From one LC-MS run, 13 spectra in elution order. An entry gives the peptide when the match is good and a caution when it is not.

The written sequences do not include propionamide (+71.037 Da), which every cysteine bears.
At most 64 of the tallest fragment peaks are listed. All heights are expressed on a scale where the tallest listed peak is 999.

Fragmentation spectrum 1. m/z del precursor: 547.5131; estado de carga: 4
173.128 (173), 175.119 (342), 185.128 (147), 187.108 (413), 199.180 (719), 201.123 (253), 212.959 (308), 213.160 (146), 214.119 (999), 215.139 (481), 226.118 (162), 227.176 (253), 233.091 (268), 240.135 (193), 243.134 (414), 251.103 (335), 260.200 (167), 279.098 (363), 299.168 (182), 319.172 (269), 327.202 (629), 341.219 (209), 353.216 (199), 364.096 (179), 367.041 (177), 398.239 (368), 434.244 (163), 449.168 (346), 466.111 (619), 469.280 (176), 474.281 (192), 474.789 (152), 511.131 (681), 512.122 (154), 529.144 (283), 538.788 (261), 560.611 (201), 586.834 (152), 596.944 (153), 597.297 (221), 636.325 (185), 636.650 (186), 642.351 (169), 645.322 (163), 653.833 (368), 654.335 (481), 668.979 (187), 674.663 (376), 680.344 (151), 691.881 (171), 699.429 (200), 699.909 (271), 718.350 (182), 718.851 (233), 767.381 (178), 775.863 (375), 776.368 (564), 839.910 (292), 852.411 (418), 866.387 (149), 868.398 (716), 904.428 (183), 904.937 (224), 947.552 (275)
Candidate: YDVEKDEPIRDGNGYCIK at M+2 (confidence 0.99)
Annotated peaks:
| m/z | ion |
|---|---|
| 776.368 | y13^2 13C |
| 654.335 | y5 |
| 674.663 | y17^3 |
| 775.863 | y13^2 |
| 653.833 | y11^2 |
| 279.098 | b2 |
| 251.103 | a2 |
| 839.910 | y14^2 |
| 718.851 | y12^2 13C |
| 904.937 | y15^2 13C |
| 597.297 | y4 |
| 636.325 | y16^3 |
| 904.428 | y15^2 |
| 718.350 | y12^2 |
| 260.200 | y2 |
| 645.322 | y11-NH3^2 |
| 434.244 | y3 |

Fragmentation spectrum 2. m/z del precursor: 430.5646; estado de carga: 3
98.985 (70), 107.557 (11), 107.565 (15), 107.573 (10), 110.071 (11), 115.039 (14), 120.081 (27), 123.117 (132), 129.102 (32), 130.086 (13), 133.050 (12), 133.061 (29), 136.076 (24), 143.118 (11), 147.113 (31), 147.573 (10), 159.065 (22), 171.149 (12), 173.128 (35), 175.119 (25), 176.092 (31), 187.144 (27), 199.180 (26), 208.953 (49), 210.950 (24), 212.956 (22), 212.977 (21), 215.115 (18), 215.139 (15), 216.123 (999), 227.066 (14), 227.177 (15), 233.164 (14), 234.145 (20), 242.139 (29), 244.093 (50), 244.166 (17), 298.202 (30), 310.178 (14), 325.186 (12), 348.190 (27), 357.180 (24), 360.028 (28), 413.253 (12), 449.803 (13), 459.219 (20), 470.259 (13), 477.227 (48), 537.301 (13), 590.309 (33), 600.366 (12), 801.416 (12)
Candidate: DQILGATIENSK at M+1 (confidence 0.90)
Annotated peaks:
| m/z | ion |
|---|---|
| 244.093 | b2 |
| 477.227 | y4 |
| 590.309 | y5 |
| 129.102 | y1-H2O |
| 147.113 | y1 |
| 348.190 | y3 |
| 357.180 | b3 |
| 234.145 | y2 |
| 459.219 | y4-H2O |
| 227.066 | b2-NH3 |
| 470.259 | b4 |
| 130.086 | y1-NH3 |
| 801.416 | y8-H2O |

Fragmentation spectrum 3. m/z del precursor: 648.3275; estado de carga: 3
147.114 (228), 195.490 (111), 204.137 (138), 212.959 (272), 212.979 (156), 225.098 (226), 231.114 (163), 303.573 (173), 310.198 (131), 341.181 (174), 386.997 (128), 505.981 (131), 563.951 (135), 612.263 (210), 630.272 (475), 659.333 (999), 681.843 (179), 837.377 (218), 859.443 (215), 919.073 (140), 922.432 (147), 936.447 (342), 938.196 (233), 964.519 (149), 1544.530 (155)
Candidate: EEGHEVVGVFTVPDKDGK at M+1 (confidence 0.90)
Annotated peaks:
| m/z | ion |
|---|---|
| 659.333 | y6 |
| 936.447 | b9 |
| 147.114 | y1 |
| 837.377 | b8 |
| 859.443 | y8 |
| 681.843 | b13-H2O^2 |
| 341.181 | internal-PDK |
| 204.137 | y2 |

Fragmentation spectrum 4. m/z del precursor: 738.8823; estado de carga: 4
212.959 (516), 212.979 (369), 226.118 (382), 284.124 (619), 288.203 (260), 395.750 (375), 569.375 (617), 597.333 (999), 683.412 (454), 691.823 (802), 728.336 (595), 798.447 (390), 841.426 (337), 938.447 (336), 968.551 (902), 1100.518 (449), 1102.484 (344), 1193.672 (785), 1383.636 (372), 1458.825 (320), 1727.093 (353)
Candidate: QPPGVQQSHSAPGEIASSPQGLDNPALLR at M+1 (confidence 0.85)
Annotated peaks:
| m/z | ion |
|---|---|
| 597.333 | y11^2 |
| 968.551 | y9 |
| 691.823 | b14-H2O^2 |
| 1193.672 | y11 |
| 284.124 | internal-PGE |
| 569.375 | y5 |
| 683.412 | y6 |
| 1100.518 | b11-NH3 |
| 798.447 | y7 |
| 226.118 | b2 |
| 1383.636 | b14-NH3 |
| 288.203 | y2 |

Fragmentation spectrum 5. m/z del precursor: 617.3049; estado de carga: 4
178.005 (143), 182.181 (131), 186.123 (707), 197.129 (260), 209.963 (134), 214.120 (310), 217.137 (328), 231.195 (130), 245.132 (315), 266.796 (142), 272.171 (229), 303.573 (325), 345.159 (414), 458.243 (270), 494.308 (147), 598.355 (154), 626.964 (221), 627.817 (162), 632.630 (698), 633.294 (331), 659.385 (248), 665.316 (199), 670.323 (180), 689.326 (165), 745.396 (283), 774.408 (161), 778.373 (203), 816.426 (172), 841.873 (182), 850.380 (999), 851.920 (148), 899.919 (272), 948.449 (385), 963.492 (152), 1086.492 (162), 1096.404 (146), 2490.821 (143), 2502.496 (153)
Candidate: NVMLLPVGSADDGAHSQN(deam)EKLNR (confidence 0.80) or NVMLLPVGSADDGAHSQNEKLN(deam)R (confidence 0.05)
Positional isomers that this scan does not fully resolve.
Annotated peaks (first sequence):
| m/z | ion |
|---|---|
| 850.380 | y16^2 |
| 186.123 | a2 |
| 632.630 | y18^3 |
| 345.159 | b3 |
| 948.449 | y18^2 |
| 217.137 | internal-ML-CO |
| 245.132 | internal-ML |
| 214.120 | b2 |
| 899.919 | y17^2 |
| 458.243 | b4 |
| 197.129 | internal-PV |
| 659.385 | y5 |
| 778.373 | y14^2 |
| 841.873 | y16-NH3^2 |
| 670.323 | y19^3 |
| 627.817 | y11^2 |
| 774.408 | y6 |

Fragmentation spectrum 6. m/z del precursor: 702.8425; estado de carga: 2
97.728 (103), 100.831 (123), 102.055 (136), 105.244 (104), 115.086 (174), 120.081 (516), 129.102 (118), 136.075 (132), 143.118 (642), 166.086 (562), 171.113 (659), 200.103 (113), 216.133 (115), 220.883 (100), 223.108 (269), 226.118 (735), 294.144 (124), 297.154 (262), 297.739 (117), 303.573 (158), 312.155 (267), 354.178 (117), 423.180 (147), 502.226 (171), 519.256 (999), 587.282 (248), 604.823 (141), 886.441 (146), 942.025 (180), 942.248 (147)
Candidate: GLEPVDFQPQAGF (confidence 0.85)
Annotated peaks:
| m/z | ion |
|---|---|
| 519.256 | y5 |
| 226.118 | internal-QP |
| 171.113 | b2 |
| 143.118 | a2 |
| 166.086 | y1 |
| 120.081 | immonium F |
| 223.108 | y2 |
| 312.155 | internal-PVD |
| 297.154 | internal-PQA |
| 587.282 | internal-PVDFQ |
| 502.226 | y5-NH3 |
| 886.441 | b8 |
| 102.055 | immonium E |
| 294.144 | y3 |
| 354.178 | internal-QPQ |
| 200.103 | internal-QA |

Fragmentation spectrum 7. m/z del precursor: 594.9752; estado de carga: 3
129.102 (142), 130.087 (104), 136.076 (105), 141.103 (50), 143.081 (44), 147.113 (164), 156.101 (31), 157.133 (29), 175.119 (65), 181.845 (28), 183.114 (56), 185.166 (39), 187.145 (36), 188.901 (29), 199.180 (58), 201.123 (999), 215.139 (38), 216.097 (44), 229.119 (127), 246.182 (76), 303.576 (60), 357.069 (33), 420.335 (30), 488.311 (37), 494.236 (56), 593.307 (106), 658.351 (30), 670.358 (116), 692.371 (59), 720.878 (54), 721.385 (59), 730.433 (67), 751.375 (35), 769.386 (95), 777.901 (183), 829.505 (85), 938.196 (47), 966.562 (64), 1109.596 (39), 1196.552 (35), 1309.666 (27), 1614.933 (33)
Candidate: DINTTE(me)EHVLEEIVK (confidence 0.45) or DINTTEE(me)HVLEEIVK (confidence 0.45)
Positional isomers that this scan does not fully resolve.
Annotated peaks (first sequence):
| m/z | ion |
|---|---|
| 201.123 | a2 |
| 777.901 | y13^2 |
| 147.113 | y1 |
| 129.102 | y1-H2O |
| 229.119 | b2 |
| 670.358 | y11^2 |
| 130.087 | y1-NH3 |
| 769.386 | b13^2 |
| 829.505 | y7 |
| 246.182 | y2 |
| 730.433 | y6 |
| 966.562 | y8 |
| 721.385 | y12^2 13C |
| 720.878 | y12^2 |
| 216.097 | internal-NT |
| 488.311 | y4 |

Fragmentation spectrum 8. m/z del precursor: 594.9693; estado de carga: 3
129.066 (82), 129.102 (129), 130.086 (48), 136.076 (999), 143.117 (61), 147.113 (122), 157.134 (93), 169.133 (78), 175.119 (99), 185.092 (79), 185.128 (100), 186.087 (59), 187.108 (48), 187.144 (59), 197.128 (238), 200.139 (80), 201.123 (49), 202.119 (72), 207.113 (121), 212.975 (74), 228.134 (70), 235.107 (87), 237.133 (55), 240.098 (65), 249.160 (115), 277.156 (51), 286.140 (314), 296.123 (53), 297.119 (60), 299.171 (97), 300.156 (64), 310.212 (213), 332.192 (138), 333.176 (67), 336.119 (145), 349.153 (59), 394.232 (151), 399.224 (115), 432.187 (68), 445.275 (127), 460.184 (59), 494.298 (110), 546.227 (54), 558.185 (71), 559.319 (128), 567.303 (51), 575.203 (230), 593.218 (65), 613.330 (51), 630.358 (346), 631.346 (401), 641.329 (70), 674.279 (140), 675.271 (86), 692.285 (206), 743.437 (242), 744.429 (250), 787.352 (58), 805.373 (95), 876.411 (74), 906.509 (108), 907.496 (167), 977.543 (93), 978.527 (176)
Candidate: EQGYDVIAYLAN(deam)IGQK (confidence 0.25) or EQGYDVIAYLANIGQK at M+1 (confidence 0.20)
The 1 Da shift has two readings: isotope or deamidation.
Annotated peaks (first sequence):
| m/z | ion |
|---|---|
| 136.076 | immonium Y |
| 631.346 | y6 |
| 286.140 | internal-N(deam)IG |
| 744.429 | y7 |
| 575.203 | b5-H2O |
| 692.285 | b6 |
| 978.527 | y9 |
| 907.496 | y8 |
| 336.119 | internal-GYD |
| 674.279 | b6-H2O |
| 332.192 | y3 |
| 129.102 | y1-H2O |
| 445.275 | y4 |
| 147.113 | y1 |
| 207.113 | internal-AY-CO |
| 399.224 | internal-DVIA |
| 249.160 | internal-YL-CO |
| 185.128 | internal-IA |
| 299.171 | internal-IGQ |
| 805.373 | b7 |
| 157.134 | internal-IA-CO |
| 235.107 | internal-AY |
| 675.271 | b6-NH3 |
| 876.411 | b8 |
| 240.098 | b2-H2O |
| 593.218 | b5 |
| 300.156 | internal-LAN(deam) |
| 297.119 | b3-H2O |
| 186.087 | internal-QG |
| 349.153 | internal-QGY |
| 460.184 | b4-H2O |
| 787.352 | b7-H2O |
| 277.156 | internal-YL |
| 130.086 | y1-NH3 |

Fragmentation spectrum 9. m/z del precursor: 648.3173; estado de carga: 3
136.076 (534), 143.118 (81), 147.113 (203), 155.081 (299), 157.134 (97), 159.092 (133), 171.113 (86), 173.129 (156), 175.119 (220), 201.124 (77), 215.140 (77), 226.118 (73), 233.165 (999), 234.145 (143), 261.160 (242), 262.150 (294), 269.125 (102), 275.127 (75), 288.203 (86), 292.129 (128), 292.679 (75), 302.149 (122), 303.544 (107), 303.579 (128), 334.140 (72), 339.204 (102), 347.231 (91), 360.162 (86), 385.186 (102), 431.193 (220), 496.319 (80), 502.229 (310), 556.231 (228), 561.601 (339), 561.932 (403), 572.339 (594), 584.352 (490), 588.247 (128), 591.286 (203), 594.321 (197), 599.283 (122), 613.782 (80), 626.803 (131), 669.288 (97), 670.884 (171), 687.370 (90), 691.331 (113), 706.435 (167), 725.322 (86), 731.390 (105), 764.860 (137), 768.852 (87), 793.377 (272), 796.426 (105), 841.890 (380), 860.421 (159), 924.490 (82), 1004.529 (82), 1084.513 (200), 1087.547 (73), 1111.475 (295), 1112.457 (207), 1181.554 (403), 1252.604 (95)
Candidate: FLPGFEAPPFMDPQLSK and a sodium ion in place of a proton (+21.982 Da), position not fixed by the fragments (confidence 0.90)
Annotated peaks:
| m/z | ion |
|---|---|
| 233.165 | a2 |
| 572.339 | y5 |
| 1181.554 | y10 |
| 561.932 | y15^3 13C |
| 841.890 | y15^2 |
| 561.601 | y15^3 |
| 502.229 | internal-PGFEA |
| 793.377 | y14^2 |
| 261.160 | b2 |
| 431.193 | internal-PGFE |
| 147.113 | y1 |
| 591.286 | y10^2 |
| 1084.513 | y9 |
| 234.145 | y2 |
| 764.860 | y13^2 |
| 626.803 | y11^2 |
| 302.149 | internal-PGF |
| 599.283 | internal-PGFEAP |
| 691.331 | y12^2 |
| 339.204 | internal-PQL |
| 1252.604 | y11 |
| 347.231 | y3 |
| 334.140 | internal-GFE |

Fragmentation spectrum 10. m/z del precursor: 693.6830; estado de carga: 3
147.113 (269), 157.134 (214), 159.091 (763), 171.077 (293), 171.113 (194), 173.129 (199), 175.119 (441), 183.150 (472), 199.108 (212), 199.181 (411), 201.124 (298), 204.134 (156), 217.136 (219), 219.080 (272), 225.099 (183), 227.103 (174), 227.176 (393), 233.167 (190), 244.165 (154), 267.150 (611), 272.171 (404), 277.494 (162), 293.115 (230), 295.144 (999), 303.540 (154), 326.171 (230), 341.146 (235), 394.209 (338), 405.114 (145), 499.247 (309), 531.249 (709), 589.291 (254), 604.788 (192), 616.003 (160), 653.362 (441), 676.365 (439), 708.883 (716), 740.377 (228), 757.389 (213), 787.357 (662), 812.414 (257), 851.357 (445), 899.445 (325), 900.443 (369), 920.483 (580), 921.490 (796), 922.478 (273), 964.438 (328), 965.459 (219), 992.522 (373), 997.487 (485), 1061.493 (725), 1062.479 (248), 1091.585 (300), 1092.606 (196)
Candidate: ILTNWEIFPLDM(ox)EDAVR at M+1 (confidence 0.99)
Annotated peaks:
| m/z | ion |
|---|---|
| 159.091 | immonium W |
| 1061.493 | y9 |
| 531.249 | y9^2 |
| 787.357 | y7-CH4SO |
| 851.357 | y7 |
| 175.119 | y1 |
| 199.181 | a2 |
| 227.176 | b2 |
| 900.443 | y8-CH4SO |
| 964.438 | y8 |
| 499.247 | y9-CH4SO^2 |
| 589.291 | y5 |
| 326.171 | internal-PLD |
| 757.389 | b6 |
| 604.788 | y10^2 |

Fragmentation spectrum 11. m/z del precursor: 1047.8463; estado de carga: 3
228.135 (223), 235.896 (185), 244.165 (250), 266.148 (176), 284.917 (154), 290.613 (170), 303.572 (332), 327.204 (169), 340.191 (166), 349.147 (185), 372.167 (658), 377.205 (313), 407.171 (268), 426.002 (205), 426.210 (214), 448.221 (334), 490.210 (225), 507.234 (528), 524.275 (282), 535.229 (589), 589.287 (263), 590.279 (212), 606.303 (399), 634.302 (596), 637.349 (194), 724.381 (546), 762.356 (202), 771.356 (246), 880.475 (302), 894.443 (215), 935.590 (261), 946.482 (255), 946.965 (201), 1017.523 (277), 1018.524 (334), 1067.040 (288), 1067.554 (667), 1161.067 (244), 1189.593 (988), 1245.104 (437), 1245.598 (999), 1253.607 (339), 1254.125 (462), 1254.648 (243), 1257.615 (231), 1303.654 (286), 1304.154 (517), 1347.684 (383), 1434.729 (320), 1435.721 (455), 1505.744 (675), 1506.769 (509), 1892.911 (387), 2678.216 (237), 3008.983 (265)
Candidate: GAWGYVQGGMGALSDAIASSATAHGVSIFTEK at M+2 (confidence 0.99)
Annotated peaks:
| m/z | ion |
|---|---|
| 1245.598 | y26-NH3^2 13C |
| 1189.593 | y25^2 |
| 1505.744 | y15 |
| 372.167 | b4 |
| 634.302 | b6 |
| 535.229 | b5 |
| 724.381 | y6 |
| 507.234 | a5 |
| 1435.721 | y14 13C |
| 1245.104 | y26-NH3^2 |
| 606.303 | a6 |
| 1347.684 | y13 |
| 1253.607 | y26^2 |
| 448.221 | internal-GYVQ |
| 1018.524 | y9 13C |
| 1434.729 | y14 |
| 377.205 | y3 |
| 880.475 | y8 |
| 1067.040 | y22^2 |
| 524.275 | y4 |
| 1017.523 | y9 |
| 407.171 | internal-WGY |
| 946.482 | y19^2 |
| 1161.067 | y24^2 |
| 228.135 | internal-VQ |
| 894.443 | y18-NH3^2 |
| 762.356 | b7 |
| 637.349 | y5 |

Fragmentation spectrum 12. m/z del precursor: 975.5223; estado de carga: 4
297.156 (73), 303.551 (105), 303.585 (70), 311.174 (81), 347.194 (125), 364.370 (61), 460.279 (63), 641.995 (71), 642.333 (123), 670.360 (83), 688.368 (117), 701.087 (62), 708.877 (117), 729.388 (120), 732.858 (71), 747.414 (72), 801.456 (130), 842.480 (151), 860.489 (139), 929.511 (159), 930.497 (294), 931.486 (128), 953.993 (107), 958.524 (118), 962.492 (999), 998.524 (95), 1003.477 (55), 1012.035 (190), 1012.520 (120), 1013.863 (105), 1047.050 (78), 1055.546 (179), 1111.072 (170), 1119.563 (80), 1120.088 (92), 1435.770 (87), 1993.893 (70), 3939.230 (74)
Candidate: ALGTGFSIIPVGGTYLIQSVPAELNM(ox)DHTVVLQLAEK at M+1 (confidence 0.55)
Annotated peaks:
| m/z | ion |
|---|---|
| 962.492 | y17^2 |
| 930.497 | y17-CH4SO^2 |
| 1012.035 | y18^2 |
| 1055.546 | y19^2 |
| 1111.072 | y20-NH3^2 |
| 842.480 | b9-H2O |
| 860.489 | b9 |
| 347.194 | y3 |
| 642.333 | y17^3 13C |
| 729.388 | b8-H2O |
| 953.993 | y17-NH3^2 |
| 311.174 | internal-PVGG |
| 1119.563 | y20^2 |
| 1047.050 | y19-NH3^2 |
| 747.414 | b8 |
| 641.995 | y17^3 |
| 460.279 | y4 |

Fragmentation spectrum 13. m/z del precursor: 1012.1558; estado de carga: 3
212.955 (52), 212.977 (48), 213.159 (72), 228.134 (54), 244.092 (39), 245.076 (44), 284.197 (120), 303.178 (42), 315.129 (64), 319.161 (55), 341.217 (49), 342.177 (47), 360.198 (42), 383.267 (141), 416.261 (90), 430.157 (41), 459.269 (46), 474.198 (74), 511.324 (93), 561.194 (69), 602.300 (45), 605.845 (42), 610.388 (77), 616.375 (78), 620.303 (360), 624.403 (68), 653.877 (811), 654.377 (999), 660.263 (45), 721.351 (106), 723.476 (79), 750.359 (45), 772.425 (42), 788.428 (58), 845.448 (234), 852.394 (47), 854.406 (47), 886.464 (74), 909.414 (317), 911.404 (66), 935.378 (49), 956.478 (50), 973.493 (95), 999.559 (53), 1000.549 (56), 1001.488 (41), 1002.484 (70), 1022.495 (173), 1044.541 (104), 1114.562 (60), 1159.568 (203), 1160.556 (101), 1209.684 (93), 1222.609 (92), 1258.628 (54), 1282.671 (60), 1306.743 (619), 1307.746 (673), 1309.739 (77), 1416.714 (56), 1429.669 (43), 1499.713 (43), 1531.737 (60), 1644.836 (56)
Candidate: NAEDMVQFINNILDGTVDAQGGDSILQR at M+1 (confidence 0.65) or NAEDMVQFIN(deam)NILDGTVDAQGGDSILQR (confidence 0.15) or NAEDMVQFINN(deam)ILDGTVDAQGGDSILQR (confidence 0.15)
The 1 Da shift has two readings: isotope or deamidation.
Annotated peaks (first sequence):
| m/z | ion |
|---|---|
| 845.448 | y8 |
| 1159.568 | y11 |
| 1044.541 | y10 |
| 973.493 | y9 |
| 416.261 | y3 |
| 616.375 | y5 |
| 561.194 | b5 |
| 315.129 | b3 |
| 1531.737 | y15 |
| 1114.562 | y21-H2O^2 |
| 788.428 | y7 |
| 1644.836 | y16 |
| 1416.714 | y14 |
| 1258.628 | y12 |
| 956.478 | y9-NH3 |
| 935.378 | b8 |
| 660.263 | b6 |
| 303.178 | y2 |
| 430.157 | b4 |

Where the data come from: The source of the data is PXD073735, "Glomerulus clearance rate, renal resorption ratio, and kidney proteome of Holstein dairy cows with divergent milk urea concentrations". The sample material stems from Bos taurus. Sample details: strain: German Holstein; material: kidney cortex and medulla; medium: total mixed ration, 15% crude protein. The proteins underwent trypsin digestion. Spectrometer: Q Exactive HF.